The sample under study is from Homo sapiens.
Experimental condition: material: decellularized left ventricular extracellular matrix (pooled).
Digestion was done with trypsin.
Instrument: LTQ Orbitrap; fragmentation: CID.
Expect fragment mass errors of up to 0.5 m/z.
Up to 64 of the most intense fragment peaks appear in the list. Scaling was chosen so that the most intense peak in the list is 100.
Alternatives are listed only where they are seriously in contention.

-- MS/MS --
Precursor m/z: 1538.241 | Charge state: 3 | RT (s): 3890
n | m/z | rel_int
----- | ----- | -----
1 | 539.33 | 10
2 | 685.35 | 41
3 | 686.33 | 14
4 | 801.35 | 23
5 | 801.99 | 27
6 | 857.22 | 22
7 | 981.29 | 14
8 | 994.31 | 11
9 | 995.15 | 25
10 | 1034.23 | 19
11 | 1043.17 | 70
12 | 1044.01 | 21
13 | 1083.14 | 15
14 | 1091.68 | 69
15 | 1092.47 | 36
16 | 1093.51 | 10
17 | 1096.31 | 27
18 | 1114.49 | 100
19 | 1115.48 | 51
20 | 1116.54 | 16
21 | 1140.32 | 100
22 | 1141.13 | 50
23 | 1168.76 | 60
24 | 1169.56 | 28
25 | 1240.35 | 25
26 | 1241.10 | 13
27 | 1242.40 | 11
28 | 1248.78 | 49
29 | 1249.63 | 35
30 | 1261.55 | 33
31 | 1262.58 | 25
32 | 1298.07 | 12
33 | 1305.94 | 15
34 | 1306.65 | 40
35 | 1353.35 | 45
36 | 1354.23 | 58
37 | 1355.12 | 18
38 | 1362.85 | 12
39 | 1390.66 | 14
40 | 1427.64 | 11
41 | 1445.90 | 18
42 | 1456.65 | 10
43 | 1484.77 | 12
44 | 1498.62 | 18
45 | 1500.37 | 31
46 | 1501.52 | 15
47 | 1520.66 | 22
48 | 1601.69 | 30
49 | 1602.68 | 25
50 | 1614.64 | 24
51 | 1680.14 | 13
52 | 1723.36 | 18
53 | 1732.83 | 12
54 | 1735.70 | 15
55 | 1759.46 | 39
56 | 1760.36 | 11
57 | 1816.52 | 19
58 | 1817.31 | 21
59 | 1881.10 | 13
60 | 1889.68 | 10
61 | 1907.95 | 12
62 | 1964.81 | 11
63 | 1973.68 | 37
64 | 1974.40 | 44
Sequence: DYLC[+57.0215]DGQEDC[+57.0215]EDGSDELDC[+57.0215]GPPPPC[+57.0215]EPN[+0.9840]EFPC[+57.0215]GN[+0.9840]GHC[+57.0215]ALK
Confidence: moderate
Not ruled out: n/a
Precursor neutral mass: 4611.701 Da
Explained peaks: 1114.49 -> y10; 1140.32 -> y20(2+); 1168.76 -> y21(2+); 1115.48 -> y10 13C; 1248.78 -> y22(2+) or y33-H2O(3+); 685.35 -> y6; 1306.65 -> y23(2+); 1759.46 -> y31(2+) or b15; 1973.68 -> y35(2+); 1261.55 -> y11; 1500.37 -> b12 or y39(3+); 801.99 -> y14(2+); 1096.31 -> b9; 995.15 -> y17(2+); 1602.68 -> y14; 1262.58 -> y11 13C; 1614.64 -> y29(2+); 1816.52 -> y32(2+); 1445.90 -> y38(3+); 1390.66 -> y12; 981.29 -> b8; 686.33 -> y6 13C; 1881.10 -> y33(2+); 1427.64 -> y25(2+); 1964.81 -> b34(2+) or y35-H2O(2+)